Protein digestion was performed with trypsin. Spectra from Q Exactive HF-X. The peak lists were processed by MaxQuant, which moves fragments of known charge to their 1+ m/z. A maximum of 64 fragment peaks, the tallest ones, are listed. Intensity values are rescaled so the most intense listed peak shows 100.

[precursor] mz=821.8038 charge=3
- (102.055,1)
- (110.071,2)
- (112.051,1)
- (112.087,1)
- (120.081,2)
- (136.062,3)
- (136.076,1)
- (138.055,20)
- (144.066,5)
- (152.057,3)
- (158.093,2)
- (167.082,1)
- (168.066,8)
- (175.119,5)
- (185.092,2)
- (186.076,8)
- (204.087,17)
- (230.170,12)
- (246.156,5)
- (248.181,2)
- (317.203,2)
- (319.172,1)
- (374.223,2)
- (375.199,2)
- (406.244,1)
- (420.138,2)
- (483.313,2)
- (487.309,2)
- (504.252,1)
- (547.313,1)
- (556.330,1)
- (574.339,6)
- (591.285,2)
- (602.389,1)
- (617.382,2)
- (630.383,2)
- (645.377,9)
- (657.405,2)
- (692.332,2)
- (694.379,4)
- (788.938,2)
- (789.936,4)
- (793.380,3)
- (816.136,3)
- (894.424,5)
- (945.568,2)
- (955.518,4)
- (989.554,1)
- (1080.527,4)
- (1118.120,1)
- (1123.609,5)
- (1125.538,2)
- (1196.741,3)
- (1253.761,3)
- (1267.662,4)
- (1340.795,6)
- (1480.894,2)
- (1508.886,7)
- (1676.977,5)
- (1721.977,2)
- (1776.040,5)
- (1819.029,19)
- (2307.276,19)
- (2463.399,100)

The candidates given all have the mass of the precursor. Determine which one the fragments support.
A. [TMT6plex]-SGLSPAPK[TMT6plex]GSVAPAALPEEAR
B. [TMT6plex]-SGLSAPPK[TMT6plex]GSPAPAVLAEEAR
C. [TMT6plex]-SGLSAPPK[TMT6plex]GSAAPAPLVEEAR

Chosen: B ([TMT6plex]-SGLSAPPK[TMT6plex]GSPAPAVLAEEAR). b and y ions matched to peaks: 13 for A, 19 for B and 15 for C.

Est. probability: 99%
Ion assignments:
  2463.40 prec
  1819.03 y16
  230.17 cleaved tag
  645.38 b5
  1508.89 b12
  1340.80 b10
  574.34 b4
  246.16 y2
  1676.98 b14
  1123.61 y11
  1776.04 b15
  175.12 y1
  955.52 y9
  1267.66 y13
  1196.74 b8
  1253.76 b9
  816.14 prec-NH3 3+
  1721.98 y15
  317.20 b1
  1480.89 a12
  617.38 a5
  158.09 y1-NH3
  375.20 y3
  374.22 b2
  487.31 b3
  102.06 imm(E)
  112.09 imm(R-NH3)
  556.33 b4-H2O